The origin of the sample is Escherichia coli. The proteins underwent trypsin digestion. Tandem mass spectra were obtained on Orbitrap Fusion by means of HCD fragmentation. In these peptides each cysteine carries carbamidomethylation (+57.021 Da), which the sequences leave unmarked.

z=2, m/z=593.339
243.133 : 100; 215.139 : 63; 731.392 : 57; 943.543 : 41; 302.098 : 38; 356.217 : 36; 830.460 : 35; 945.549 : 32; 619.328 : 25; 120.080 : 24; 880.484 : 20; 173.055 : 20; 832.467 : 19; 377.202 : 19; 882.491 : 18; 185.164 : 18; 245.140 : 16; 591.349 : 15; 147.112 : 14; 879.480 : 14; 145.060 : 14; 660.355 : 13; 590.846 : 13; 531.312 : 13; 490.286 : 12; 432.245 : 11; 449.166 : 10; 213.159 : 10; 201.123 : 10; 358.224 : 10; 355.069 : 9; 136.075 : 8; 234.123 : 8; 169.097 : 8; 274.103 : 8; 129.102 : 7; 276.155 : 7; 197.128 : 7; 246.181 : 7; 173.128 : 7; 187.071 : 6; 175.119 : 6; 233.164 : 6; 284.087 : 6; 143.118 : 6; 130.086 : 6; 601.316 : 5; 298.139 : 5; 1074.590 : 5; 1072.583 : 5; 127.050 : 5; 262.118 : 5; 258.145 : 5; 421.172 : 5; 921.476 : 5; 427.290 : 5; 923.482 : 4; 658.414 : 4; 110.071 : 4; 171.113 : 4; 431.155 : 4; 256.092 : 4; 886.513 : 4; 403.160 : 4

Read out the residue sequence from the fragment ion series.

The precursor at m/z 593.339, charge 2+, has a neutral mass of 1184.663 Da.

y-ion series, C-terminus onward, starting at 19.018 (water plus a proton):
y1 147.112: +128.094 = K
y2 246.181: +99.069 = V
y ion 432.245: +186.064 = a gap that fits W, or A + D, or E + G (order open)
y ion 531.312: +99.067 = V
y ion 660.355: +129.043 = E
y ion 731.392: +71.037 = A
y ion 830.460: +99.068 = V
y ion 943.543: +113.083 = L/I
y ion 1072.583: +129.040 = E
Subtract the last y ion from the whole peptide (MH+): 113.09 = L/I

Series: b; read from: N-terminus; start: a proton (1.007):
b2 243.133: +242.126 = a gap that fits E + L/I, or K + N (order open)
b3 356.217: +113.084 = L/I

From these steps alone: LELVAEV{186.064}VK. Each L may be isoleucine.

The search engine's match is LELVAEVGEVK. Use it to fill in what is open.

GE accounts for the 186.064 gap (calc. 186.064).
Peptide mass: 1184.665 Da (calculated).

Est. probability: 0.99
Ion assignments: 243.133 [b2]; 215.139 [a2]; 731.392 [y7]; 943.543 [y9]; 356.217 [b3]; 830.460 [y8]; 185.164 [int. LV-CO]; 147.112 [y1]; 660.355 [y6]; 531.312 [y5]; 432.245 [y4]; 213.159 [int. LV]; 129.102 [y1-H2O]; 246.181 [y2]; 187.071 [int. GE]; 143.118 [int. VA-CO]; 130.086 [y1-NH3]; 1072.583 [y10]; 171.113 [int. VA]